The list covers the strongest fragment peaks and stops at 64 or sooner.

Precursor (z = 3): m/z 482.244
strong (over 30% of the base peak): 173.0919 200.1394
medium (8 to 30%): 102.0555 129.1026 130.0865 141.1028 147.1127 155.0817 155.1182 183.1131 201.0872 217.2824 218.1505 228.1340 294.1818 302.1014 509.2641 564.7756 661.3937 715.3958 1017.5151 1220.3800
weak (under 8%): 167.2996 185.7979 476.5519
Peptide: NIAEGGSTGNHLFK 0.90
Modified residues: none | Monoisotopic mass: 1443.7106 Da | Explained intensity: 68% | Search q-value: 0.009 | Protein match: Ribosomal protein L30P (H312_02531, A0A059EYW2) | Residues: 218-231 | Species: Anncaliia algerae | Order taken from the database: N1-I2, A3-E4, G5-T8, G9-L12
Peak labels: 147.1127 y1; 294.1818 y2; 715.3958 y6; 1017.5151 y10; 509.2641 y10^2+; 228.1340 b2; 129.1026 y1-H2O; 130.0865 y1-NH3; 564.7756 y11-H2O^2+; 200.1394 a2; 173.0919 internal AE-CO; 201.0872 internal AE; 102.0555 Imm-E

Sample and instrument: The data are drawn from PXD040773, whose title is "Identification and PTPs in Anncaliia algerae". This one is from Anncaliia algerae. Recorded for this sample: material: purified polar tubes from germinated spores; extract: sequential extract: 2.5% SDS, then 2.5% SDS with 100 mM DTT. The protein sample was treated with trypsin for digestion. The fragmentation method was HCD, and the measurements were made on Q Exactive HF.